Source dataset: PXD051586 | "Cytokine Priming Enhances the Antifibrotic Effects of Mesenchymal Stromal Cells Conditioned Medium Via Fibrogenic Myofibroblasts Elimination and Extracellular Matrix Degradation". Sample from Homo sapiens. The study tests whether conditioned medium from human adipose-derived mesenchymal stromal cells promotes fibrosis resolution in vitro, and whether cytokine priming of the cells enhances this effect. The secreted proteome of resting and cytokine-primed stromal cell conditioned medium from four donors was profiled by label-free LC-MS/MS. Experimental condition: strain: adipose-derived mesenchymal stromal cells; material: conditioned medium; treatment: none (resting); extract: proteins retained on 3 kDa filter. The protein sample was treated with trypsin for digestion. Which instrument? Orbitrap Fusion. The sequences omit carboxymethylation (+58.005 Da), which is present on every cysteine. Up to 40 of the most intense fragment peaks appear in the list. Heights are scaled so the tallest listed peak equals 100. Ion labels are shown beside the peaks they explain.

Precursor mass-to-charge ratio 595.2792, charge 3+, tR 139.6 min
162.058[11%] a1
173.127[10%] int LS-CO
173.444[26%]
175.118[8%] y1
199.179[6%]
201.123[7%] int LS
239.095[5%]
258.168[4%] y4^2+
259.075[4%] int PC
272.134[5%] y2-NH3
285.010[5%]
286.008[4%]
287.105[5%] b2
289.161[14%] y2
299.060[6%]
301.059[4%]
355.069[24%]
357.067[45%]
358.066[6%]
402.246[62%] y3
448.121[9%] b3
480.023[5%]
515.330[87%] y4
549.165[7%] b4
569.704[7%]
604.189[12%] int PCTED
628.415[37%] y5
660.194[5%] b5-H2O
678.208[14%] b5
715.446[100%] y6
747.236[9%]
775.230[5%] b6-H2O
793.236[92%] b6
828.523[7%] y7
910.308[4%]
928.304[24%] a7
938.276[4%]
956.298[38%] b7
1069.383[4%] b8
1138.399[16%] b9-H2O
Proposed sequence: (ac)-M(ox)PCTEDYLSLILNR (prob. 55%) or (ac)-MP(ox)CTEDYLSLILNR (prob. 30%)
The doubt is over which residue is modified.
From protein: Albumin (ALB, P02769)
Location: 469-482